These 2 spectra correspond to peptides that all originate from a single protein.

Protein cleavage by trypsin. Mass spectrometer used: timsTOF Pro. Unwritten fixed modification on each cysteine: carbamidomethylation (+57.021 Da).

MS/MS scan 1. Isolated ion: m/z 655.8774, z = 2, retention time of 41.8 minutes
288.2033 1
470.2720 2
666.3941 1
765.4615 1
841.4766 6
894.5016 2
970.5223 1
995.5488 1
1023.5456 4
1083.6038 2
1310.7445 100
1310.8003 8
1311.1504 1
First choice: ARLEPVVEELR
Estimated confidence: secure
Ions assigned: 288.2033 is y(2), 841.4766 is y(7), 970.5223 is y(8), 1083.6038 is y(9), 470.2720 is b(4), 666.3941 is b(6), 765.4615 is b(7), 894.5016 is b(8), 1023.5456 is b(9), 995.5488 is a(9), 1310.7445 is prec

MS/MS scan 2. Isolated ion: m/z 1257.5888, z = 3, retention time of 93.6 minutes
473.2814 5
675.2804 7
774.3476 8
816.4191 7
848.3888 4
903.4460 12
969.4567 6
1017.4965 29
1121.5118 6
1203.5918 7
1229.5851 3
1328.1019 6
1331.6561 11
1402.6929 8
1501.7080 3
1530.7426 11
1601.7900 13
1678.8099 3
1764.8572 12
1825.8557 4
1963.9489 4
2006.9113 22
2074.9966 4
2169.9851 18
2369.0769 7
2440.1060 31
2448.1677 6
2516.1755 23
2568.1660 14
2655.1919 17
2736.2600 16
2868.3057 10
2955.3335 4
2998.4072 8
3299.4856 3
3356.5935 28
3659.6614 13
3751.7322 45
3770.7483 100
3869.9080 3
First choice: [Gln->pyro-Glu]-QMATPYVEEYKDQLQQAYAQAQSVNSDDLNALR
Estimated confidence: secure
Ions assigned: 473.2814 is y(4), 816.4191 is y(7), 903.4460 is y(8), 1017.4965 is y(9), 1203.5918 is y(11), 1331.6561 is y(12), 1402.6929 is y(13), 1530.7426 is y(14), 1601.7900 is y(15), 1764.8572 is y(16), 1963.9489 is y(18), 2448.1677 is y(22), 3356.5935 is y(29), 1678.8099 is y(29)(2+), 675.2804 is b(6), 774.3476 is b(7), 2006.9113 is b(17), 2169.9851 is b(18), 2369.0769 is b(20), 2440.1060 is b(21), 2568.1660 is b(22), 2655.1919 is b(23), 1328.1019 is b(23)(2+), 2868.3057 is b(25), 2955.3335 is b(26), 2074.9966 is y(19)-NH3, 2736.2600 is b(24)-H2O, 3770.7483 is prec

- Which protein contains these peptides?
  Apolipoprotein A-Ib (apoa1b, A0A8C9ZIM2, Sander lucioperca).

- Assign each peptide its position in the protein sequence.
  ARLEPVVEELR (157-167), QMATPYVEEYKDQLQQAYAQAQSVNSDDLNALR (201-233).

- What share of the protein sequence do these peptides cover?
  Covered: 44 of 261 residues = 17%.